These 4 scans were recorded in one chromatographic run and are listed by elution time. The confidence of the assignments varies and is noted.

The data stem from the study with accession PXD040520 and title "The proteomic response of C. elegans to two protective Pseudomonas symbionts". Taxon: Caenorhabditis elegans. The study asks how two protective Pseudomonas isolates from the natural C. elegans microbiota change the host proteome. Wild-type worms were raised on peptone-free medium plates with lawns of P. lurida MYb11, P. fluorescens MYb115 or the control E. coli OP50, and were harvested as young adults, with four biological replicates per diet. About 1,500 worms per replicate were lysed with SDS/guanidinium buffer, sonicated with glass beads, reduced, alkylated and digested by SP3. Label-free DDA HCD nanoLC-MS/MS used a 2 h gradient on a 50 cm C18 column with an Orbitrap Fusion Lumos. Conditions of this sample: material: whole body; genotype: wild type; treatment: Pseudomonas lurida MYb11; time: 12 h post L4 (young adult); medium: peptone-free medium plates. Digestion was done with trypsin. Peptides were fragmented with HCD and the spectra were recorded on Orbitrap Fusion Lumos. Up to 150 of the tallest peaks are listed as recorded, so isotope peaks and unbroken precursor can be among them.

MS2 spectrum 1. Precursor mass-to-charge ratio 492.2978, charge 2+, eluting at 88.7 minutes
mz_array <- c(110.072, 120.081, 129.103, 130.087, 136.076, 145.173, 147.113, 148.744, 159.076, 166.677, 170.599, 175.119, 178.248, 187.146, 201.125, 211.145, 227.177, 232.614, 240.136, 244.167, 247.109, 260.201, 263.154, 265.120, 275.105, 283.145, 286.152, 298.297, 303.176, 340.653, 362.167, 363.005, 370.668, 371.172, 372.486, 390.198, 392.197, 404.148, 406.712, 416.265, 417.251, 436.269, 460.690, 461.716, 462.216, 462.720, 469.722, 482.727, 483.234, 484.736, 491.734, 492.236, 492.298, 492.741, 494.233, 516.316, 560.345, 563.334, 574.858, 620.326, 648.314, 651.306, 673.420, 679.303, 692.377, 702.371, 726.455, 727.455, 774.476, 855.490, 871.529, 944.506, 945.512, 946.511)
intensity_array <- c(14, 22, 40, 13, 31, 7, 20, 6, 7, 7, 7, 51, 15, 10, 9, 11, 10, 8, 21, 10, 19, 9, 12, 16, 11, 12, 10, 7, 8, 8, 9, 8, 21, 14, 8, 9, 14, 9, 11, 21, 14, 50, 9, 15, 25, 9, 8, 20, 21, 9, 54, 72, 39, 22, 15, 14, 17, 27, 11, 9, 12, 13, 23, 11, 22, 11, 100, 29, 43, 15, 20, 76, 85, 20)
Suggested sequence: KEPLDILR (0.80)
Marked peaks: y1 = 175.119, b2-H2O = 240.136, precursor(2+) = 492.298, y4 = 516.316, y6 = 726.455, y6 M+1 = 727.455, y7 = 855.490

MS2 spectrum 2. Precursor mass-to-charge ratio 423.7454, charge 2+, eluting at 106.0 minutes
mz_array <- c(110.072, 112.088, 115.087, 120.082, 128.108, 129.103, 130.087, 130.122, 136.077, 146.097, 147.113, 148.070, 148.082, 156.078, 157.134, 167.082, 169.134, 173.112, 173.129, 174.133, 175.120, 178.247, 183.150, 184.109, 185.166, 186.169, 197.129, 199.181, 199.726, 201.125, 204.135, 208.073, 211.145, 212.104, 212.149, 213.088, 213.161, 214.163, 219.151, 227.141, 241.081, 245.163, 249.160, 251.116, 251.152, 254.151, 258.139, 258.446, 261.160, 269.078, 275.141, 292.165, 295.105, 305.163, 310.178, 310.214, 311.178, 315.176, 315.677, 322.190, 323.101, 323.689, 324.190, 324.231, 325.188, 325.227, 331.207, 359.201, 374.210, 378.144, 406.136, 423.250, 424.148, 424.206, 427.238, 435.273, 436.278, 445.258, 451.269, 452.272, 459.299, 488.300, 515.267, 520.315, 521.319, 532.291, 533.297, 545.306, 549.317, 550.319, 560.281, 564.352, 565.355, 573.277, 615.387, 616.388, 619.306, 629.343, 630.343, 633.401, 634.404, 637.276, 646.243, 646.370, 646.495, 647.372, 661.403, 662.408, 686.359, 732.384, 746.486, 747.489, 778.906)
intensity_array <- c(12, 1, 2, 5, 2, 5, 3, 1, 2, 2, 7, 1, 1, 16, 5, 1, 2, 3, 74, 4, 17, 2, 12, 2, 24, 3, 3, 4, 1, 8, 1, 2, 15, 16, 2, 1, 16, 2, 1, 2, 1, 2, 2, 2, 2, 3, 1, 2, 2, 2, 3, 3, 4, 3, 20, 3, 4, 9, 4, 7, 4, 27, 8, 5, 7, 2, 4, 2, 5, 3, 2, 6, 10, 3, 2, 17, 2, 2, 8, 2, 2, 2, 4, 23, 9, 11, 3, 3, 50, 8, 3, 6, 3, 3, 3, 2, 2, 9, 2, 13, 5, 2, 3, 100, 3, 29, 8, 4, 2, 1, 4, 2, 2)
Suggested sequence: SIPNLFR (0.85)
PTMs: none | Calculated monoisotopic mass: 845.4759 Da | Precursor mass error: +0.4 ppm | Bonds covered: 5 of 6
Marked peaks: Imm-R-NH3 = 112.088, Imm-F = 120.082, a2 = 173.129, a2 M+1 = 174.133, y1 = 175.120, int(IP-CO) = 183.150, int(PN-CO) = 184.109, b2 = 201.125, int(IP) = 211.145, int(PN) = 212.104, int(IP) M+1 = 212.149, int(LF) = 261.160, y2-NH3 = 305.163, y5-NH3(2+) = 315.176, y5-NH3(2+) M+1 = 315.677, y2 = 322.190, y5(2+) = 323.689, y5(2+) M+1 = 324.190, int(IPN) = 325.188, y3 = 435.273, y3 M+1 = 436.278, y4-NH3 = 532.291, y4-NH3 M+1 = 533.297, y4 = 549.317, y4 M+1 = 550.319, y5-NH3 = 629.343, y5-NH3 M+1 = 630.343, y5 = 646.370, y5 M+1 = 647.372

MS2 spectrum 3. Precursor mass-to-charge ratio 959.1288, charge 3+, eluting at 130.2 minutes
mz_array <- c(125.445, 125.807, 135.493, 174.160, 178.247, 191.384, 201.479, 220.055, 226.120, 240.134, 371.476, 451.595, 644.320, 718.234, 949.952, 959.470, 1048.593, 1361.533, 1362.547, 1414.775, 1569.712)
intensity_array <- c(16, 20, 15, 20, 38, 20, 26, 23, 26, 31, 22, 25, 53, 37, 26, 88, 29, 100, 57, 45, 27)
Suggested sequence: no peptide assigned

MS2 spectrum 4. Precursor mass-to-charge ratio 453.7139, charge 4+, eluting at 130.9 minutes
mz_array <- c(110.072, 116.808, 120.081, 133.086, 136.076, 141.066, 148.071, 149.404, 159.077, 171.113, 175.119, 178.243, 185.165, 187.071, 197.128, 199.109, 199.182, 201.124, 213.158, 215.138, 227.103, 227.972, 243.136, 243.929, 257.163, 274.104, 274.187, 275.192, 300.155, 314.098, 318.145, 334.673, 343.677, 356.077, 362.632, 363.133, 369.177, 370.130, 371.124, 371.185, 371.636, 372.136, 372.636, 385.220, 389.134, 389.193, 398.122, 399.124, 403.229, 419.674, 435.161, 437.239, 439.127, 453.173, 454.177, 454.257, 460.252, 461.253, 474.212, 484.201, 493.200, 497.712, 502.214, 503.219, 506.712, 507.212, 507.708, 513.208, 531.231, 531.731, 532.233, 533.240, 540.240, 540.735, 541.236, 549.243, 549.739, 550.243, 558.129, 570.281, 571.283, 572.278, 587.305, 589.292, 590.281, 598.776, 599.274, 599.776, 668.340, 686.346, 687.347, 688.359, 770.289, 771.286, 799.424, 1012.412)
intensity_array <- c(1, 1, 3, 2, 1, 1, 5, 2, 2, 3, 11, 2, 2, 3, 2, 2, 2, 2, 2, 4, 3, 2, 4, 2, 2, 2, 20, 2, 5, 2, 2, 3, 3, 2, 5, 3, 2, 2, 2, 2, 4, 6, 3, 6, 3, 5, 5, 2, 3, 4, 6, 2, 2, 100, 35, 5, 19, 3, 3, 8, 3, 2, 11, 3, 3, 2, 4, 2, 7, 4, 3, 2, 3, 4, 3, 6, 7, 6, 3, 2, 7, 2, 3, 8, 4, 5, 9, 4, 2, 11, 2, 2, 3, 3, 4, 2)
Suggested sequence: unassigned